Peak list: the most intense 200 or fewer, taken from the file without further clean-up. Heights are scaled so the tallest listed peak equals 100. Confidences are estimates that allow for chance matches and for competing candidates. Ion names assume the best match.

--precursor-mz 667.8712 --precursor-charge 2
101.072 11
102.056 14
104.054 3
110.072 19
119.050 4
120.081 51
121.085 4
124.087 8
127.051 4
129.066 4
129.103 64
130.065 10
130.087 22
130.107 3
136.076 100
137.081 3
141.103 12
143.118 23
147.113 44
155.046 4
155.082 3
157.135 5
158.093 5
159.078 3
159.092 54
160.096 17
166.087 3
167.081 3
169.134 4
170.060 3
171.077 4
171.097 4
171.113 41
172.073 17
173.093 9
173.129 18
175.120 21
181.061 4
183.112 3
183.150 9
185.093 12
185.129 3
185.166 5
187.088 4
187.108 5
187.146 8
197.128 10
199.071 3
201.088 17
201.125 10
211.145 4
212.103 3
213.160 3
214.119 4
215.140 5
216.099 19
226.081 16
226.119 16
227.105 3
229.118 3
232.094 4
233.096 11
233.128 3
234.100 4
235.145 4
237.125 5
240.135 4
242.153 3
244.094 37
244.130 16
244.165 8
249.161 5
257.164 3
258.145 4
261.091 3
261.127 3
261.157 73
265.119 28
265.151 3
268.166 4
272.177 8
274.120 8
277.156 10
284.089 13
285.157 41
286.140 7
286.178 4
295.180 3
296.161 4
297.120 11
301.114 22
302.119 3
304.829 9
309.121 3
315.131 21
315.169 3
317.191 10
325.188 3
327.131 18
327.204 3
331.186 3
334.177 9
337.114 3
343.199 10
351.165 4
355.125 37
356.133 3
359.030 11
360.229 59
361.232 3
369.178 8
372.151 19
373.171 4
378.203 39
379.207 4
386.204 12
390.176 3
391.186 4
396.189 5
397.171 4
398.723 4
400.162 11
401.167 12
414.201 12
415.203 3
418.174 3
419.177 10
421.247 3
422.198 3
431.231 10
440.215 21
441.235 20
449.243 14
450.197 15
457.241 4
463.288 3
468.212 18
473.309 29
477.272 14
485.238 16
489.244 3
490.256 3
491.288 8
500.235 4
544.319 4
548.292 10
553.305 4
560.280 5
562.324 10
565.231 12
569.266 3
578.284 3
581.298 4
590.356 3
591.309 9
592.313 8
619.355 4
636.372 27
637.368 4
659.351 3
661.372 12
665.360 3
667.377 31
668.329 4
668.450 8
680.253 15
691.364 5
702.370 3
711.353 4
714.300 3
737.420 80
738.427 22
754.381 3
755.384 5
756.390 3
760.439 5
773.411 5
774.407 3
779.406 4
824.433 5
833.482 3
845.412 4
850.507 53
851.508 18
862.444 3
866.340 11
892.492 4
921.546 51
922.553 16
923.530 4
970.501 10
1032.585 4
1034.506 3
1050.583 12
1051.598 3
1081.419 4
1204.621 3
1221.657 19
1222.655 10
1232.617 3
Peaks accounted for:
* 147.113 = y_1
* 261.157 = y_2
* 360.229 = y_3
* 473.309 = y_4
* 636.372 = y_5
* 737.420 = y_6
* 850.507 = y_7
* 921.546 = y_8
* 1050.583 = y_9
* 1221.657 = y_11
* 171.113 = b_2
* 285.157 = b_3
* 414.201 = b_4
* 485.238 = b_5
* 862.444 = b_8
* 129.103 = y_1-H2O
* 130.087 = y_1-NH3
* 244.130 = y_2-NH3
* 343.199 = y_3-NH3
* 619.355 = y_5-NH3
* 833.482 = y_7-NH3
* 1032.585 = y_9-H2O
* 1204.621 = y_11-NH3
* 396.189 = b_4-H2O
* 397.171 = b_4-NH3
* 468.212 = b_5-NH3
* 581.298 = b_6-NH3
* 845.412 = b_8-NH3
* 143.118 = a_2
* 257.164 = a_3
* 386.204 = a_4
* 457.241 = a_5
* 659.351 = prec-NH3(2+)
* 157.135 = int(AI-CO)
* 172.073 = int(GN)
* 173.093 = int(EA-CO)
* 185.129 = int(AI)
* 185.166 = int(IV-CO)
* 187.146 = int(IT-CO)
* 197.128 = int(IT-H2O)
* 201.088 = int(EA)
* 213.160 = int(IV)
* 214.119 = int(VN)
* 215.140 = int(IT)
* 216.099 = int(NE-CO)
* 226.081 = int(NE-H2O)
* 237.125 = int(TY-CO)
* 244.094 = int(NE)
* 249.161 = int(YI-CO)
* 265.119 = int(TY)
* 268.166 = int(AIT-H2O)
* 277.156 = int(YI)
* 286.178 = int(AIT)
* 297.120 = int(NEA-H2O)
* 301.114 = int(GNE)
* 315.131 = int(NEA)
* 327.204 = int(IVN)
* 372.151 = int(GNEA)
* 378.203 = int(ITY)
* 449.243 = int(AITY)
* 477.272 = int(TYIV)
* 491.288 = int(ITYI)
* 102.056 = immonium E
* 136.076 = immonium Y
* 130.107 = y_1-H2O 13C
* 137.081 = immonium Y 13C
* 302.119 = int(GNE) 13C
* 361.232 = y_3 13C
* 379.207 = int(ITY) 13C
* 415.203 = b_4 13C
* 738.427 = y_6 13C
* 851.508 = y_7 13C
* 922.553 = y_8 13C
* 1222.655 = y_11 13C
Peptide: LGNEAITYIVNK
Assignment confidence: confident
Close rivals: n/a
Molecular formula: C60H99N15O19; Share of listed intensity explained: 58%; Bond coverage: 11 of 11; Protein: Long-chain-fatty-acid--CoA ligase 1 (ACSL1, P33121); Location: 181-192; Precursor neutral mass: 1333.728 Da; Order not shown by the fragments: none

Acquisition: Species of origin: Homo sapiens. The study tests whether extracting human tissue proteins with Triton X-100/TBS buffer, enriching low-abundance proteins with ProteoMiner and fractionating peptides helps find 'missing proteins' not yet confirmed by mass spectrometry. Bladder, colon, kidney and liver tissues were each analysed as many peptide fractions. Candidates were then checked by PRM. The sample: material: liver tissue; method: LC-MS/MS, Q Exactive HF. Dissociation method: HCD.